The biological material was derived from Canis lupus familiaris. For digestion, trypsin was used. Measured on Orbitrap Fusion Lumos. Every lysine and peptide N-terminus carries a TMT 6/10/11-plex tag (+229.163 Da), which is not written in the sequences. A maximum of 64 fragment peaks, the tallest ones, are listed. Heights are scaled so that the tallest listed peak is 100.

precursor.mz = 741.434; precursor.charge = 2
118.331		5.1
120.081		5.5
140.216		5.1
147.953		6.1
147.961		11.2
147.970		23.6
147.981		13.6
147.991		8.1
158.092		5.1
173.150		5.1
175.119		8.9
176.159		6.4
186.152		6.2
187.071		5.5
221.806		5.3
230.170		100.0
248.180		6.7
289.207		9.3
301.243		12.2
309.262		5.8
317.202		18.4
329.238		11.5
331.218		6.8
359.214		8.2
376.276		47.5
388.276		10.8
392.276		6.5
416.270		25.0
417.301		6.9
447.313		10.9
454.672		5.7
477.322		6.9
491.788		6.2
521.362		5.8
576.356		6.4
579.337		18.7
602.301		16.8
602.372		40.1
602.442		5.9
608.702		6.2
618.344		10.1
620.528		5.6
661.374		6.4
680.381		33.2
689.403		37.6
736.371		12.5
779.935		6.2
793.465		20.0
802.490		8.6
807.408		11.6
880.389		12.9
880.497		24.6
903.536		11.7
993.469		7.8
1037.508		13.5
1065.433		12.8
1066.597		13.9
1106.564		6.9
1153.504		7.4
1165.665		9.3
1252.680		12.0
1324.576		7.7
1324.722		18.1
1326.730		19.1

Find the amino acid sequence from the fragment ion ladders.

A precursor at m/z 741.434 with charge 2+ means a neutral mass of 1480.853 Da.

y-ion ladder, read starting at the C-terminus, from H2O plus a proton (19.018):
y1 376.276: +357.258 = K(+229.16)
y3 602.372: +226.096 = a gap (could be E + P, in either order)
y4 689.403: +87.031 = S
y5 802.490: +113.087 = L/I
y6 903.536: +101.046 = T
y7 1066.597: +163.061 = Y
y8 1165.665: +99.068 = V
End of the y ladder to MH+: 316.20 = S with the terminal +229.16

For the b series, read from the N-terminus and start from a proton (1.007):
b1 317.202: +316.195 = S with the terminal +229.16
b2 416.270: +99.068 = V
b3 579.337: +163.067 = Y
b4 680.381: +101.044 = T
b5 793.465: +113.084 = L/I
b6 880.497: +87.032 = S
Remaining mass between the last b ion and MH+ - H2O: 583.35 = an unassigned stretch

Reading, N- to C-terminus: SVYTLS<gap 226.096>K (unresolved stretches are given as masses). Each L may be isoleucine.

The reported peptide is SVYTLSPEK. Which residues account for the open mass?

PE weighs 226.095, for the gap of 226.096.
Peptide mass: 1480.854 Da (calculated).

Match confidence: 0.99
Peaks accounted for: tag ion = 230.170, a1 = 289.207, b1 = 317.202, y1 = 376.276, a2 = 388.276, b2 = 416.270, b3 = 579.337, y3 = 602.372, b4 = 680.381, y4 = 689.403, b5 = 793.465, y5 = 802.490, b6 = 880.497, y6 = 903.536, y7 = 1066.597, y8 = 1165.665